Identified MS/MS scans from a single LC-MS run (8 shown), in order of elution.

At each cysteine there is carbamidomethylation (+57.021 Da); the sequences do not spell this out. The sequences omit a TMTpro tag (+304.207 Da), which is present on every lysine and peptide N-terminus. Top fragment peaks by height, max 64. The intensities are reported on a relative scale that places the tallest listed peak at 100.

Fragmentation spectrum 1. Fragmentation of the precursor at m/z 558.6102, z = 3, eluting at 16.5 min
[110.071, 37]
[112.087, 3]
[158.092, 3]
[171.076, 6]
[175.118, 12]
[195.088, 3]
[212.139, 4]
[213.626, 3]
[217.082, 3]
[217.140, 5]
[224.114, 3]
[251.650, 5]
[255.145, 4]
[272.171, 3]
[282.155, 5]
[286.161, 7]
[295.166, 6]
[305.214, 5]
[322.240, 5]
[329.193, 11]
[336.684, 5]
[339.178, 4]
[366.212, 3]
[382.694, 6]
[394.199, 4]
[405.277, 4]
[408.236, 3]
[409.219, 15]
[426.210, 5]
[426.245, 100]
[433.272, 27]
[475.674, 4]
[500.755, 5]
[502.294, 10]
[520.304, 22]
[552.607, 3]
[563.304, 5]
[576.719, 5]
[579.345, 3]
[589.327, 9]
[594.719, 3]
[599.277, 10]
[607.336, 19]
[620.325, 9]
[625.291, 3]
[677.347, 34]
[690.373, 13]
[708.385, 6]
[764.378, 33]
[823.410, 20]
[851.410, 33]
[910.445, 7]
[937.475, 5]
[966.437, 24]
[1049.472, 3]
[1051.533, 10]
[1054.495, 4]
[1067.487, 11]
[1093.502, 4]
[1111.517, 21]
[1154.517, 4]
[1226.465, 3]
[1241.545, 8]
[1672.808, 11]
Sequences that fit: {"QSSTDSSGGHPGPR": "99%"}
Species: Mus musculus; Order not shown by the fragments: none
Peak annotations:
m/z 175.118: y1
m/z 272.171: y2
m/z 329.193: y3
m/z 426.245: y4
m/z 213.626: y4++
m/z 563.304: y5
m/z 282.155: y5++
m/z 620.325: y6
m/z 677.347: y7
m/z 339.178: y7++
m/z 764.378: y8
m/z 382.694: y8++
m/z 851.410: y9
m/z 426.210: y9++
m/z 966.437: y10
m/z 1067.487: y11
m/z 1154.517: y12
m/z 1241.545: y13
m/z 433.272: b1
m/z 520.304: b2
m/z 607.336: b3
m/z 708.385: b4
m/z 823.410: b5
m/z 910.445: b6
m/z 1054.495: b8
m/z 1111.517: b9
m/z 158.092: y1-NH3
m/z 255.145: y2-NH3
m/z 408.236: y4-H2O
m/z 409.219: y4-NH3
m/z 1049.472: y11-H2O
m/z 502.294: b2-H2O
m/z 589.327: b3-H2O
m/z 690.373: b4-H2O
m/z 1093.502: b9-H2O
m/z 405.277: a1
m/z 579.345: a3
m/z 552.607: parent-H2O+++
m/z 195.088: int. GH
m/z 217.082: int. TD
m/z 110.071: Imm-H
m/z 112.087: Imm-R-NH3
m/z 305.214: cleaved tag

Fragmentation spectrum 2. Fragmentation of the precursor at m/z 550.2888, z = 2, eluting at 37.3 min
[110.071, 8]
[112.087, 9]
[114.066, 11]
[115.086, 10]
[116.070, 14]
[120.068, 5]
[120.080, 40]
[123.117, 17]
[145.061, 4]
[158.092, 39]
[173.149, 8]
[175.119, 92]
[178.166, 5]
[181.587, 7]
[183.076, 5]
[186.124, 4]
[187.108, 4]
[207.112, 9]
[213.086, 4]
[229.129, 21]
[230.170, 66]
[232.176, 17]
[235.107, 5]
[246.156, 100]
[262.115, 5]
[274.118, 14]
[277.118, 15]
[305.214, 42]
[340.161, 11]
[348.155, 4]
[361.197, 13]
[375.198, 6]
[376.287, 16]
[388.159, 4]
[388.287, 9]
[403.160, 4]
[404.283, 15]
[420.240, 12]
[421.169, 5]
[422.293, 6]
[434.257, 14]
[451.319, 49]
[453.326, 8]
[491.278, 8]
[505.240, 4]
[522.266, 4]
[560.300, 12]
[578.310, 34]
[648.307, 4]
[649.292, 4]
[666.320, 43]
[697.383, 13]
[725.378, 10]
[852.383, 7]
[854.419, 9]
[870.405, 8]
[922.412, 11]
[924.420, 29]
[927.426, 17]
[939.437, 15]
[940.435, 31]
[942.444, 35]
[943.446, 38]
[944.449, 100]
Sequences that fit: {"EGSFEAR": "99%"}
Species: Mus musculus; Order not shown by the fragments: none
Peak annotations:
m/z 175.119: y1
m/z 246.156: y2
m/z 375.198: y3
m/z 522.266: y4
m/z 666.320: y6
m/z 434.257: b1
m/z 491.278: b2
m/z 578.310: b3
m/z 725.378: b4
m/z 854.419: b5
m/z 158.092: y1-NH3
m/z 229.129: y2-NH3
m/z 505.240: y4-NH3
m/z 648.307: y6-H2O
m/z 649.292: y6-NH3
m/z 560.300: b3-H2O
m/z 697.383: a4
m/z 348.155: int. FEA
m/z 421.169: int. GSFE
m/z 112.087: Imm-R-NH3
m/z 120.080: Imm-F
m/z 305.214: cleaved tag

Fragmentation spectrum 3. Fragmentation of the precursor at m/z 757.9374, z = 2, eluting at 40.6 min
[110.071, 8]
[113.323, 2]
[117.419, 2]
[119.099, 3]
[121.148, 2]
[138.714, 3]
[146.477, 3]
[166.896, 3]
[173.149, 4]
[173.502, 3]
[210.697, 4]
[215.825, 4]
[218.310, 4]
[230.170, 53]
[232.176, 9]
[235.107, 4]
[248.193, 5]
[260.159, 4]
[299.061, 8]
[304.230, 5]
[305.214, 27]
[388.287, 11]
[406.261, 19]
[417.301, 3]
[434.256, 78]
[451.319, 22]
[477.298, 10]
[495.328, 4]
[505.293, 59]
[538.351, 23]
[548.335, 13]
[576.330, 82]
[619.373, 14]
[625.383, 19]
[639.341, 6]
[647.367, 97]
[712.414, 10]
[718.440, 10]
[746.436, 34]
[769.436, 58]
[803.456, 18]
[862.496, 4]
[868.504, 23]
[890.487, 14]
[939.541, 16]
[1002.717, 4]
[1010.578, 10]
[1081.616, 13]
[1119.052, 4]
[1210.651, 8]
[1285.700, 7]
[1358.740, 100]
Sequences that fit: {"EAAAVGSSSK": "99%"}
Species: Mus musculus; Order not shown by the fragments: none
Peak annotations:
m/z 451.319: y1
m/z 538.351: y2
m/z 625.383: y3
m/z 712.414: y4
m/z 769.436: y5
m/z 868.504: y6
m/z 939.541: y7
m/z 1010.578: y8
m/z 1081.616: y9
m/z 434.256: b1
m/z 505.293: b2
m/z 576.330: b3
m/z 647.367: b4
m/z 746.436: b5
m/z 803.456: b6
m/z 890.487: b7
m/z 406.261: a1
m/z 477.298: a2
m/z 548.335: a3
m/z 619.373: a4
m/z 718.440: a5
m/z 862.496: a7
m/z 305.214: cleaved tag

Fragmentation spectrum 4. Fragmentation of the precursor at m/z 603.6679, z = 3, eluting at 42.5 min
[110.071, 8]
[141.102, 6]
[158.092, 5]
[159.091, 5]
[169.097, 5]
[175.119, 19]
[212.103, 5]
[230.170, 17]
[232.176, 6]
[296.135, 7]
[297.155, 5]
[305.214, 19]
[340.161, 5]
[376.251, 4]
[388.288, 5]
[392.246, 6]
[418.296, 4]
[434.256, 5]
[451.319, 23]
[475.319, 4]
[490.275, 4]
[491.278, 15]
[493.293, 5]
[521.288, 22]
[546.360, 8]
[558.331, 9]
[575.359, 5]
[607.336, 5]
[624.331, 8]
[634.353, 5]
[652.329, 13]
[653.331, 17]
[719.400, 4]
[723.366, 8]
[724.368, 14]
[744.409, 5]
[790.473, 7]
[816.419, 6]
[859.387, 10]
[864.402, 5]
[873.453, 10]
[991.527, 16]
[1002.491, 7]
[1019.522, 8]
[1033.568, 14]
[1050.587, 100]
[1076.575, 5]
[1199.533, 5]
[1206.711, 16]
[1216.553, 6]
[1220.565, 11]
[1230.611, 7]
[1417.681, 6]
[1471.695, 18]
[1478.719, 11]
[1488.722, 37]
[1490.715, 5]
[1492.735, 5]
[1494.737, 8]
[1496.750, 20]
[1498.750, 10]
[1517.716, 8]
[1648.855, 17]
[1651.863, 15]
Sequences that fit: {"NRWEEPNQK": "90%"}
Species: Bos taurus; Order not shown by the fragments: N1-R2, W3-E5, P6-N7
Peak annotations:
m/z 451.319: y1
m/z 790.473: y4
m/z 575.359: b2
m/z 1019.522: b5
m/z 1230.611: b7
m/z 558.331: b2-NH3
m/z 744.409: b3-NH3
m/z 873.453: b4-NH3
m/z 1002.491: b5-NH3
m/z 991.527: a5
m/z 159.091: Imm-W
m/z 305.214: cleaved tag

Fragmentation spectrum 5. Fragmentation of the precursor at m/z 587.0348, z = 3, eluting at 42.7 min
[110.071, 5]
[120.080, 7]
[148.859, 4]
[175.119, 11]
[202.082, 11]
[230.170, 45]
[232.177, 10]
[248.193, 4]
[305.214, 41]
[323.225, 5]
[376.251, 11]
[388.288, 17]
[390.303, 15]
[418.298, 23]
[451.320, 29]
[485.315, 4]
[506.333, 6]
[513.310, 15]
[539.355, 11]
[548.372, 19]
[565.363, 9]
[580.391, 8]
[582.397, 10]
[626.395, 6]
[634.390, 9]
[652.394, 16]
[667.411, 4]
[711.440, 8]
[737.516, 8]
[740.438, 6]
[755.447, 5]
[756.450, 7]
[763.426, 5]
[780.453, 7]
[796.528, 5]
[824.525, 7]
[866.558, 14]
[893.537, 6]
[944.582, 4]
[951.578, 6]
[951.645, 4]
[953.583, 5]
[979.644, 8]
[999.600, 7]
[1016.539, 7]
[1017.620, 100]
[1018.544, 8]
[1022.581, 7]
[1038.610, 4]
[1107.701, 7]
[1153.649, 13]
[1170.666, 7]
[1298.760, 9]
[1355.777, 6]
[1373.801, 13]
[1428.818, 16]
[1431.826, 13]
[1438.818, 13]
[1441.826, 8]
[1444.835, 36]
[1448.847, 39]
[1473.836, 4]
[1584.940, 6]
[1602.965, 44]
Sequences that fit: {"KELQSNK": "99%"}
Species: Mus musculus; Order not shown by the fragments: none
Peak annotations:
m/z 451.320: y1
m/z 565.363: y2
m/z 652.394: y3
m/z 780.453: y4
m/z 893.537: y5
m/z 1022.581: y6
m/z 737.516: b1
m/z 866.558: b2
m/z 979.644: b3
m/z 1107.701: b4
m/z 634.390: y3-H2O
m/z 763.426: y4-NH3
m/z 951.645: a3
m/z 305.214: cleaved tag

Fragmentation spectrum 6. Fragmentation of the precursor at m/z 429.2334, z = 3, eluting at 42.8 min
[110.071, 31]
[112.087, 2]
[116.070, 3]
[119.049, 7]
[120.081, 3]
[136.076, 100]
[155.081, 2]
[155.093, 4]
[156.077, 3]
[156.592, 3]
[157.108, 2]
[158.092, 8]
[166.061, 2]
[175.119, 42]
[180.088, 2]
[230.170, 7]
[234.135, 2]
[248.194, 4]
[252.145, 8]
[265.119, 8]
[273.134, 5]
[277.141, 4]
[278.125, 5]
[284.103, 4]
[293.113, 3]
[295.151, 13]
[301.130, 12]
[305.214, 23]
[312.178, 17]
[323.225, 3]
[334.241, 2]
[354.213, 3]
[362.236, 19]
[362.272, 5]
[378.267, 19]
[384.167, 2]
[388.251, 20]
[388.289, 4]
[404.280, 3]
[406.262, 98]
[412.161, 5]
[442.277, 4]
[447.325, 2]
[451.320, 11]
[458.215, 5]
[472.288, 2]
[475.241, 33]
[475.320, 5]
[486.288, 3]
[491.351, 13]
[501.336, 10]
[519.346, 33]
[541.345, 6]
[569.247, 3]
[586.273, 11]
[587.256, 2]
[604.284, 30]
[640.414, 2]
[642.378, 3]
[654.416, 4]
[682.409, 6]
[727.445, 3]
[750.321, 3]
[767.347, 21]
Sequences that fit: {"TIYEYHR": "99%"}
Species: Mus musculus; Order not shown by the fragments: none
Peak annotations:
m/z 175.119: y1
m/z 312.178: y2
m/z 156.592: y2++
m/z 475.241: y3
m/z 604.284: y4
m/z 767.347: y5
m/z 406.262: b1
m/z 519.346: b2
m/z 682.409: b3
m/z 157.108: y1-H2O
m/z 158.092: y1-NH3
m/z 295.151: y2-NH3
m/z 458.215: y3-NH3
m/z 586.273: y4-H2O
m/z 587.256: y4-NH3
m/z 750.321: y5-NH3
m/z 501.336: b2-H2O
m/z 378.267: a1
m/z 491.351: a2
m/z 654.416: a3
m/z 265.119: int. YE-CO
m/z 273.134: int. YH-CO
m/z 293.113: int. YE
m/z 301.130: int. YH
m/z 110.071: Imm-H
m/z 112.087: Imm-R-NH3
m/z 136.076: Imm-Y
m/z 305.214: cleaved tag

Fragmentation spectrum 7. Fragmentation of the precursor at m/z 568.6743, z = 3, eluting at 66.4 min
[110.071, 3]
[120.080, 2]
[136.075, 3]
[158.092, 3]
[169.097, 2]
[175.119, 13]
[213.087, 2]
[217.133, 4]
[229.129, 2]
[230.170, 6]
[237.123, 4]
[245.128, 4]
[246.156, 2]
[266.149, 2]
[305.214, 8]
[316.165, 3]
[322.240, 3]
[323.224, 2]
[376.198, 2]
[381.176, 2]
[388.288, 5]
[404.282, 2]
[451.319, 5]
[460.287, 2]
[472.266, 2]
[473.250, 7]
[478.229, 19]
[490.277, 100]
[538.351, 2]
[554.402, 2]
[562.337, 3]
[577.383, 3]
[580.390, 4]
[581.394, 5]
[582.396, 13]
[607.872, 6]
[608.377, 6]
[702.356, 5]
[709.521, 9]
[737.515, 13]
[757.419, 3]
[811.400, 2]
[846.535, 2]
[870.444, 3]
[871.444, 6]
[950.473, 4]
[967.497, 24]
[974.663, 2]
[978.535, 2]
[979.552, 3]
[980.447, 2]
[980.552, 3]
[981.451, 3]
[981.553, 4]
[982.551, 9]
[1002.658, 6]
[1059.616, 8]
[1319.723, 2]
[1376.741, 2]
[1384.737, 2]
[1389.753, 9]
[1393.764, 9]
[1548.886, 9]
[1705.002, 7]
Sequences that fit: {"KPPAPDPFAR": "99%"}
Species: Mus musculus; Order not shown by the fragments: P3-A4, P5-D6, P7-F8
Peak annotations:
m/z 175.119: y1
m/z 246.156: y2
m/z 490.277: y4
m/z 702.356: y6
m/z 870.444: y8
m/z 967.497: y9
m/z 737.515: b1
m/z 1002.658: b4
m/z 607.872: b6++
m/z 158.092: y1-NH3
m/z 229.129: y2-NH3
m/z 376.198: y3-NH3
m/z 472.266: y4-H2O
m/z 473.250: y4-NH3
m/z 950.473: y9-NH3
m/z 709.521: a1
m/z 974.663: a4
m/z 169.097: int. PA
m/z 213.087: int. PD
m/z 217.133: int. PF-CO
m/z 245.128: int. PF
m/z 266.149: int. PPA
m/z 316.165: int. PFA
m/z 381.176: int. PAPD
m/z 478.229: int. PPAPD
m/z 120.080: Imm-F
m/z 305.214: cleaved tag
m/z 608.377: b6++ isotope

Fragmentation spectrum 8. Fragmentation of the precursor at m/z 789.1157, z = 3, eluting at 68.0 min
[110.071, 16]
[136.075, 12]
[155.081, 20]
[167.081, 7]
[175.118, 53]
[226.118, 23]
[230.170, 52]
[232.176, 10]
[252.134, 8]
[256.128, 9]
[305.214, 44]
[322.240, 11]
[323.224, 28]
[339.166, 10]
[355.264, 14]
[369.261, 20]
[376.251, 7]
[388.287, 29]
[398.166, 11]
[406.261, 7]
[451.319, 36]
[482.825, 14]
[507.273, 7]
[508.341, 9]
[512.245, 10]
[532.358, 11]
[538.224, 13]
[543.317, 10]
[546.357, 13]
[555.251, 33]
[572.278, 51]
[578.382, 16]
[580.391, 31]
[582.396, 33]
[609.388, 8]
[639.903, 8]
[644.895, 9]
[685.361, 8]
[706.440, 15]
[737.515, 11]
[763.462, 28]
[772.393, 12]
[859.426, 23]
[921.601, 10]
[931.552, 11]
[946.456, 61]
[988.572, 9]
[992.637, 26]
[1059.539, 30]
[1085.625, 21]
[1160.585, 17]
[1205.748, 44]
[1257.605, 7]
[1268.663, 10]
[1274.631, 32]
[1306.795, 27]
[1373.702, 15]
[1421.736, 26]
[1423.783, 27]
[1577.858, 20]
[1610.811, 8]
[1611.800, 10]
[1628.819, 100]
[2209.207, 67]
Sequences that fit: {"KPSAVNTLSSSLPQGDR": "99%"}
Species: Mus musculus; Order not shown by the fragments: P2-S3, P13-D16
Peak annotations:
m/z 175.118: y1
m/z 572.278: y5
m/z 685.361: y6
m/z 772.393: y7
m/z 859.426: y8
m/z 946.456: y9
m/z 1059.539: y10
m/z 1160.585: y11
m/z 1274.631: y12
m/z 1373.702: y13
m/z 1628.819: y16
m/z 737.515: b1
m/z 369.261: b1++
m/z 921.601: b3
m/z 992.637: b4
m/z 546.357: b5++
m/z 1205.748: b6
m/z 1306.795: b7
m/z 555.251: y5-NH3
m/z 1257.605: y12-NH3
m/z 1610.811: y16-H2O
m/z 1611.800: y16-NH3
m/z 644.895: b7-H2O++
m/z 226.118: int. PQ
m/z 256.128: int. PSA
m/z 398.166: int. PQGD
m/z 305.214: cleaved tag

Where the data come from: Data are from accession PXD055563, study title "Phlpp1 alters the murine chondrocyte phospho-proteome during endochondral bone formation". In terms of species, the sample is from Mus musculus. Sample details: material: chondrocytes; extract: total protein (unenriched); fraction: 01. Digestion: trypsin. Data were collected on Orbitrap Fusion Lumos.